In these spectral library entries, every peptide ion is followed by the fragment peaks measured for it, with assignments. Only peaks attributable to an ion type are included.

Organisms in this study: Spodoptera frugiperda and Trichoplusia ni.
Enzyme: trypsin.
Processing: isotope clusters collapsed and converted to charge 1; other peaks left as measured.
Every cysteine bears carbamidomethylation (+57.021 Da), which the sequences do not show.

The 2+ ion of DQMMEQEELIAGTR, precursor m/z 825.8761
<peaks>
129.066 | 2 int. AG
175.119 | 6 y1
216.098 | 4 a2
226.083 | 5 b2-18
227.066 | 11 b2-17
235.094 | 5 int. MM-28
240.099 | 3 int. EQ-18
244.093 | 100 b2
258.109 | 3 int. EQ
261.091 | 5 int. ME
263.089 | 6 int. MM
276.167 | 2 y2
316.162 | 2 y3-17
333.189 | 19 y3
347.139 | 2 a3
357.123 | 2 b3-18
358.107 | 6 b3-17
375.134 | 38 b3
387.152 | 3 int. EQE
387.196 | 2 y4-17
389.149 | 3 int. MEQ
392.132 | 5 int. MME
404.226 | 39 y4
489.147 | 2 b4-17
499.768 | 1 y9-18^2+
506.174 | 5 b4
517.311 | 20 y5
518.194 | 2 int. MEQE
520.191 | 2 int. QMME
617.205 | 1 b5-18
630.394 | 21 y6
635.217 | 3 b5
741.422 | 2 y7-18
759.439 | 31 y7
870.469 | 3 y8-18
871.458 | 2 y8-17
888.480 | 45 y8
892.320 | 3 b7
998.530 | 8 y9-18
999.517 | 13 y9-17
1016.538 | 65 y9
1021.357 | 2 b8
1127.569 | 23 y10-18
1145.582 | 99 y10
1258.613 | 2 y11-18
1259.598 | 6 y11-17
1276.622 | 89 y11
1389.642 | 5 y12-18
1407.663 | 56 y12
</peaks>
Posterior probability: 99%

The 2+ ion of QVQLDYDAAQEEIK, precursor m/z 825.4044
<peaks>
147.112 | 15 y1
200.139 | 100 a2
210.123 | 23 b2-18
211.108 | 21 b2-17
228.134 | 28 b2
260.194 | 17 y2
339.167 | 84 b3-17
717.380 | 30 y6
788.418 | 30 y7
903.442 | 36 y8
1066.498 | 27 y9
1181.536 | 88 y10
1294.611 | 34 y11
1422.665 | 28 y12
</peaks>
Posterior probability: 99%